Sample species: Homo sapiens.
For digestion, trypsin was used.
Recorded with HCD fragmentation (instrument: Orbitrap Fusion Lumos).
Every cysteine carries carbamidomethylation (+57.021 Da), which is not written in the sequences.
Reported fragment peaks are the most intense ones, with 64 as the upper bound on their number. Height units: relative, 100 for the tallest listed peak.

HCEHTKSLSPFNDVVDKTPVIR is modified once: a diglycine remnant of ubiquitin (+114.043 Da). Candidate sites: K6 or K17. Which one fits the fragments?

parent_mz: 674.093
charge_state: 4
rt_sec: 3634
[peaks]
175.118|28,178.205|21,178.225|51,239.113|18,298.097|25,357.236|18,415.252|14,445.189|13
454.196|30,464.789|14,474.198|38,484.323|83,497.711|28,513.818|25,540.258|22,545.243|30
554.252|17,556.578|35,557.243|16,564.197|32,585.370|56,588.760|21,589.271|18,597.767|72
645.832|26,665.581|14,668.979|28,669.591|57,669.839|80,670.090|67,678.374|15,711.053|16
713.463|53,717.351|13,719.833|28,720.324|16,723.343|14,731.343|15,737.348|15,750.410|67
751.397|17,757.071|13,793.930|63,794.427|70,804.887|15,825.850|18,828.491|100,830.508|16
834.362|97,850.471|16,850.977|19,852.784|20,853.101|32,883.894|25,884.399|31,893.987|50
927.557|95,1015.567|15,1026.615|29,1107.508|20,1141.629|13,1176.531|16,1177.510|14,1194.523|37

The site is K6: HCEHTK[GG]SLSPFNDVVDKTPVIR. Agreement with y7 at 828.491, b13^2 at 834.362 and y8 at 927.557 is found for K6 but not for K17.

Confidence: almost certain, 99%
What each peak is: 828.491: y7, 834.362: b13^2, 927.557: y8, 484.323: y4, 669.839: prec-NH3^4, 597.767: b9^2, 794.427: y14^2+i, 750.410: y13^2, 670.090: prec-NH3^4+i, 793.930: y14^2, 669.591: prec-H2O^4, 585.370: y5, 713.463: y6, 893.987: y16^2, 474.198: int(PFND), 1194.523: b9, 556.578: b13^3, 564.197: b4, 884.399: b14^2+i, 454.196: b6^2, 545.243: b8-H2O^2, 175.118: y1, 719.833: b11^2, 497.711: b7^2, 883.894: b14^2, 513.818: y9^2, 298.097: b2, 588.760: b9-H2O^2, 1107.508: b8, 850.977: y15^2+i, 239.113: int(HT), 825.850: b13-NH3^2, 357.236: y6^2, 554.252: b8^2, 1176.531: b9-H2O, 850.471: y15^2, 737.348: b18^3, 1177.510: b9-NH3, 445.189: b6-H2O^2